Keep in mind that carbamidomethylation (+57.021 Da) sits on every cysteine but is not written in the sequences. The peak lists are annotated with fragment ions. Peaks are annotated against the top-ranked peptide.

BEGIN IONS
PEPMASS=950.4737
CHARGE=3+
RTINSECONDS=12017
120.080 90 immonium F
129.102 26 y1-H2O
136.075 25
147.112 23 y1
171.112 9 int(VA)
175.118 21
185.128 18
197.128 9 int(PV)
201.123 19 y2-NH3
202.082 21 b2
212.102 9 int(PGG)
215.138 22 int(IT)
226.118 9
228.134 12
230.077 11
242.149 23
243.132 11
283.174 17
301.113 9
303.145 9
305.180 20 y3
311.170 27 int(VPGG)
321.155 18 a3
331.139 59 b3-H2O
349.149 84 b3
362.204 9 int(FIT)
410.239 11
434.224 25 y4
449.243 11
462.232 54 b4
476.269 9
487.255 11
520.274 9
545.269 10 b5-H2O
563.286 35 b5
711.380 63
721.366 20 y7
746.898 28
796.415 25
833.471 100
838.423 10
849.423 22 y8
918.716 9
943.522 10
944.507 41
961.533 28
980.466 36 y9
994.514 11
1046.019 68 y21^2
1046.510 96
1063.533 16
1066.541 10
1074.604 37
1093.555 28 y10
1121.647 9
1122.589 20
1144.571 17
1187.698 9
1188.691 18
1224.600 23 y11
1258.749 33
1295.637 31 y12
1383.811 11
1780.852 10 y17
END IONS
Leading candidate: [Carbamyl]-ASFITPVPGGVGPMTVAMLMQSTVESAK
Estimated confidence: confident, 99%
Chemical formula: C124H205N31O39S3 | Theoretical neutral mass: 2848.4173 Da | Error: -6.3 ppm | Matched intensity: 50% | Bonds covered: 15 of 27 | Organism: Homo sapiens | Order taken from the database: A1-S2, P6-V7, P8-V11, G12-V16, S22-V24, S26-A27

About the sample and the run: The sample was prepared from Homo sapiens. Sample details: run type: fraction series; strain: HEK293; material: cells; dose: 1 mg peptide; fraction: 01. Proteolysis was carried out with trypsin. Spectra were acquired by HCD fragmentation.